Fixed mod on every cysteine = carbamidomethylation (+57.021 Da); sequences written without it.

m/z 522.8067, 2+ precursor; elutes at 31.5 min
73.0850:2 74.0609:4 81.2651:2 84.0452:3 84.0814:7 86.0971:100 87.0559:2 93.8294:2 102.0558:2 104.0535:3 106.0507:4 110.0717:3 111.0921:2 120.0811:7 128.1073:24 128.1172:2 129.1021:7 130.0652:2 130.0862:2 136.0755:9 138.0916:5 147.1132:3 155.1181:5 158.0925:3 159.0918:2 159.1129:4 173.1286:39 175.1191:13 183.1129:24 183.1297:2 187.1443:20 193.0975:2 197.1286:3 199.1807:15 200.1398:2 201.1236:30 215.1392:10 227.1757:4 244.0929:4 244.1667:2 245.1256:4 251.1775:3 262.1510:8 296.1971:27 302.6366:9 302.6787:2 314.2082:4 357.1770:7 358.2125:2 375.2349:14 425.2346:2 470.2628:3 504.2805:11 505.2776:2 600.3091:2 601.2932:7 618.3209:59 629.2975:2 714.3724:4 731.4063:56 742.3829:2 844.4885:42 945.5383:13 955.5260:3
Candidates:
1. VTLLNELSR	very strong, 99%
Matched intensity: 81%; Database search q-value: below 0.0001; Protein match: RhoGAP domain containing protein (A0A068Y5H5); Taxon: Echinococcus multilocularis
What each peak is: 175.1191 (y(1) +R), 262.1510 (y(2) +S), 375.2349 (y(3) +L), 504.2805 (y(4) +E), 618.3209 (y(5) +N), 731.4063 (y(6) +L), 844.4885 (y(7) +L), 945.5383 (y(8) +T), 201.1236 (b(2) +VT), 314.2082 (b(3) +L), 158.0925 (y(1)-NH3), 245.1256 (y(2)-NH3), 358.2125 (y(3)-NH3), 600.3091 (y(5)-H2O), 601.2932 (y(5)-NH3), 714.3724 (y(6)-NH3), 183.1129 (b(2)-H2O), 296.1971 (b(3)-H2O), 173.1286 (a(2)), 187.1443 (internal TL-CO), 197.1286 (internal TL-H2O), 199.1807 (internal LL-CO), 215.1392 (internal TL), 227.1757 (internal LL), 244.0929 (internal NE), 357.1770 (internal LNE), 470.2628 (internal LLNE), 74.0609 (imm T), 84.0452 (imm E-H2O), 86.0971 (imm L/I), 87.0559 (imm N), 102.0558 (imm E)

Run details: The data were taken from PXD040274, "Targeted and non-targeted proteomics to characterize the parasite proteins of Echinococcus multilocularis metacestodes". Sample from Echinococcus multilocularis. The sample: material: metacestode vesicle tissue; method: nanoLC C18, Q Exactive, data-dependent label-free. Proteins were proteolysed with trypsin. Fragmentation technique: HCD.